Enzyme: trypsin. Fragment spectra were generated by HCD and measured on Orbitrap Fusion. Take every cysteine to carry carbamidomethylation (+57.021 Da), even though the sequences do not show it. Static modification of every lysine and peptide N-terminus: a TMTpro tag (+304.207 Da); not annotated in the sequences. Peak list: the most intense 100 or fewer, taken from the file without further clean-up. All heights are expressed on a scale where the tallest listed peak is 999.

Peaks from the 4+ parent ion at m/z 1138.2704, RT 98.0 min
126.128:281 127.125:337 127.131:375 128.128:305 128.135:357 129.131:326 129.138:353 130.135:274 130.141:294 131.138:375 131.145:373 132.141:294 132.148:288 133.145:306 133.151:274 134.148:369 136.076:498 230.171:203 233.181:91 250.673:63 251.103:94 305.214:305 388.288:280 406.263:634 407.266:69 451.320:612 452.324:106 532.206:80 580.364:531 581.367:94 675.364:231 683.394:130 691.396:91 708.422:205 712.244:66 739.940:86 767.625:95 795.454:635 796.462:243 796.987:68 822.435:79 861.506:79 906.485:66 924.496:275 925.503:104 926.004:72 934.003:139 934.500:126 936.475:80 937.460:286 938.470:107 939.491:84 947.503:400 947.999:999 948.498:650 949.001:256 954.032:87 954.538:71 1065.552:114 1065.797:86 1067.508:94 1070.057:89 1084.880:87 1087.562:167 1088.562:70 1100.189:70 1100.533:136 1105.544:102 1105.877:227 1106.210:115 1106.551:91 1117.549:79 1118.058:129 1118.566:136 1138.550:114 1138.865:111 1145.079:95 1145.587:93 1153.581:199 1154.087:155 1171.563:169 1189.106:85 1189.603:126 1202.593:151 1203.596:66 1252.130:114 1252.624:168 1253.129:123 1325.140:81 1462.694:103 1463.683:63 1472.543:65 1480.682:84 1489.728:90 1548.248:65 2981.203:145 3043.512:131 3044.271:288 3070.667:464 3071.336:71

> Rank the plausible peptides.
TPGDFNYAYQKPENAAGS(+79.97)PDEEDYDYESQEK (confidence 98%)

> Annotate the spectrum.
mz,ion
126.13,reporter
127.13,reporter
127.13,reporter
128.13,reporter
128.14,reporter
129.13,reporter
129.14,reporter
130.14,reporter
130.14,reporter
131.14,reporter
131.15,reporter
132.14,reporter
132.15,reporter
133.15,reporter
133.15,reporter
134.15,reporter
136.08,imm. Y
305.21,intact tag
406.26,b1
407.27,b1 iso1
451.32,y1
452.32,y1 iso1
580.36,y2
581.37,y2 iso1
675.36,b4
691.40,y3-NH3
708.42,y3
795.45,y4
796.46,y4 iso1
822.44,b5
906.49,y5-H2O
924.50,y5
925.50,y5 iso1
936.48,b6
947.50,b11^2+
1087.56,y6
1088.56,y6 iso1
1202.59,y7
1203.60,y7 iso1
1480.68,y9

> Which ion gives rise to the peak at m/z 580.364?
Assignment for m/z 580.364: y2, i.e. the last 2 residues (EK), charge 1+.

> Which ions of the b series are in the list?
b1, b4, b5, b6 and b11.

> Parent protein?
Microtubule-associated protein 1B (Map1b, P14873), residues 1860 to 1890.